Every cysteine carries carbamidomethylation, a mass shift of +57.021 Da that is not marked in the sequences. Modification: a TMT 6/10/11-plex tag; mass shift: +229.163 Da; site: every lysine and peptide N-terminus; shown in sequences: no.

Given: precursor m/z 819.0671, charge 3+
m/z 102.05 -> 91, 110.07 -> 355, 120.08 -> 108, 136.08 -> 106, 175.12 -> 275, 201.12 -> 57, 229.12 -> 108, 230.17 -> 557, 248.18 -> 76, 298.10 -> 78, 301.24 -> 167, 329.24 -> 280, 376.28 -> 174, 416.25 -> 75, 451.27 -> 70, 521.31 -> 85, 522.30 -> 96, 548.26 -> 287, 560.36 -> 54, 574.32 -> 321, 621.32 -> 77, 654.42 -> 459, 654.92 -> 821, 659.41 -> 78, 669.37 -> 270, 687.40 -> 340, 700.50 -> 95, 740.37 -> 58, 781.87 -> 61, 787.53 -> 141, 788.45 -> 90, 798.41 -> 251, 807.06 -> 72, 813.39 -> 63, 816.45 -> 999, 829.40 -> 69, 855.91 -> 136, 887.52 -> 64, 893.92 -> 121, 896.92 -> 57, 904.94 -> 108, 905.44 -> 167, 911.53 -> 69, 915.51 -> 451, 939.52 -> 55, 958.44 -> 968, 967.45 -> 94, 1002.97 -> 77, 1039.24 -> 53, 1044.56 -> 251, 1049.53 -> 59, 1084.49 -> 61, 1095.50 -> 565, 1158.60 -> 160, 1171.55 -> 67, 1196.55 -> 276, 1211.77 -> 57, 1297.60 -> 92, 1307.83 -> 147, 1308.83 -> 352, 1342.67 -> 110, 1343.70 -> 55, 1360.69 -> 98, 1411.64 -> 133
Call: WGTIEVENTTHCEFAYLR
Conf.: firm, 99%
Lower-ranked matches: none found
Chemical formula: C107[13C]4H164N27[15N]O33S
Calculated monoisotopic mass: 2454.1841 Da
Precursor error: -1.9 ppm
Share of listed intensity explained: 68%
Bonds covered: 16 of 17
Source protein: Septin-type G domain-containing protein (SEPTIN9, A0ABI8A1R4)
Residues: 588-605
Species: Felis catus
Precursor neutral mass: 2454.179 Da
Identified fragments:
m/z 102.05 -> 91 <imm(E)>, 110.07 -> 355 <imm(H)>, 120.08 -> 108 <imm(F)>, 136.08 -> 106 <imm(Y)>, 175.12 -> 275 <y1+>, 201.12 -> 57 <int(EV-CO)>, 229.12 -> 108 <int(EV)>, 230.17 -> 557 <cleaved tag>, 248.18 -> 76 <?>, 298.10 -> 78 <int(HC)>, 301.24 -> 167 <?>, 329.24 -> 280 <?>, 376.28 -> 174 <?>, 416.25 -> 75 <b1+>, 451.27 -> 70 <y3+>, 521.31 -> 85 <?>, 522.30 -> 96 <y4+>, 548.26 -> 287 <y8++>, 560.36 -> 54 <?>, 574.32 -> 321 <b3+>, 621.32 -> 77 <?>, 654.42 -> 459 <?>, 654.92 -> 821 <?>, 659.41 -> 78 <a4+>, 669.37 -> 270 <y5+>, 687.40 -> 340 <b4+>, 700.50 -> 95 <?>, 740.37 -> 58 <b11-H2O++>, 781.87 -> 61 <?>, 787.53 -> 141 <?>, 788.45 -> 90 <a5+>, 798.41 -> 251 <y6+>, 807.06 -> 72 <?>, 813.39 -> 63 <precursor-NH3+++>, 816.45 -> 999 <b5+>, 829.40 -> 69 <b12++>, 855.91 -> 136 <?>, 887.52 -> 64 <a6+>, 893.92 -> 121 <b13++>, 896.92 -> 57 <?>, 904.94 -> 108 <?>, 905.44 -> 167 <?>, 911.53 -> 69 <?>, 915.51 -> 451 <b6+>, 939.52 -> 55 <?>, 958.44 -> 968 <y7+>, 967.45 -> 94 <b14++>, 1002.97 -> 77 <b15++>, 1039.24 -> 53 <?>, 1044.56 -> 251 <b7+>, 1049.53 -> 59 <?>, 1084.49 -> 61 <b16++>, 1095.50 -> 565 <y8+>, 1158.60 -> 160 <b8+>, 1171.55 -> 67 <?>, 1196.55 -> 276 <y9+>, 1211.77 -> 57 <?>, 1297.60 -> 92 <y10+>, 1307.83 -> 147 <?>, 1308.83 -> 352 <?>, 1342.67 -> 110 <b10-H2O+>, 1343.70 -> 55 <?>, 1360.69 -> 98 <b10+>, 1411.64 -> 133 <y11+>

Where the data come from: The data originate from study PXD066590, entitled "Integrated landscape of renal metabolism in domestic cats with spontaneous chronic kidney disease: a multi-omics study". The sample was sourced from Felis catus. Recorded for this sample: material: kidney medulla. Digest: trypsin. MS/MS acquired on Orbitrap Fusion Lumos.